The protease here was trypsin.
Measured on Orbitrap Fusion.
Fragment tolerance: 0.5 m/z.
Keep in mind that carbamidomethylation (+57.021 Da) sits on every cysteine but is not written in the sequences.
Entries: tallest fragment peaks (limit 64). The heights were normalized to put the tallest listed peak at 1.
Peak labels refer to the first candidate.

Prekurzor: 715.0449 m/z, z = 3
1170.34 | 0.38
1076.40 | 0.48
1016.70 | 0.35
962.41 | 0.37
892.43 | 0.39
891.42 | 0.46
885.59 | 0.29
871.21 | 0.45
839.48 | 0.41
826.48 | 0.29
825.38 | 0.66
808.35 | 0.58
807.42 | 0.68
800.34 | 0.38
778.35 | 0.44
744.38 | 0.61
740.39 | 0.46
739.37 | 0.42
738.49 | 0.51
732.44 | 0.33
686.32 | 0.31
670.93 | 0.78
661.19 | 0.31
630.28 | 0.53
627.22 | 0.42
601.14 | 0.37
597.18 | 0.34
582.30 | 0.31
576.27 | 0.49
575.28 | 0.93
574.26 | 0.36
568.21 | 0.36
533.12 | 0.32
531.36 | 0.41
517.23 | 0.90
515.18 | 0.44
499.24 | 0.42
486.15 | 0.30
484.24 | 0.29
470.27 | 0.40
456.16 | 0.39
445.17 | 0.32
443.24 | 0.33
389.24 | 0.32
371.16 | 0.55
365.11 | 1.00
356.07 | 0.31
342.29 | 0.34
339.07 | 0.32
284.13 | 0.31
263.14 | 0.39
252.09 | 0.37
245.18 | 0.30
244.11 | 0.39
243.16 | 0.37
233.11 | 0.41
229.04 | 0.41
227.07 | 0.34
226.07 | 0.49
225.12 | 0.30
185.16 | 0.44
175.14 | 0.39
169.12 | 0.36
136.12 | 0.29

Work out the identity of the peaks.
389.24: y(3), 517.23: y(4), 630.28: y(5), 744.38: y(6), 891.42: y(7), 962.41: y(8), 252.09: b(2), 365.11: b(3), 575.28: b(5), 825.38: b(7), 627.22: b(11)++, 136.12: imm Y, 826.48: b(7) iso1

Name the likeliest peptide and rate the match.
HNIPLYSLENAFNIQELK
Certainty: 99%
Competing matches: none

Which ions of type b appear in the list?
b2, b3, b5, b7 and b11.

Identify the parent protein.
DNA ligase (ligA, Q112N5), residues 79 to 96.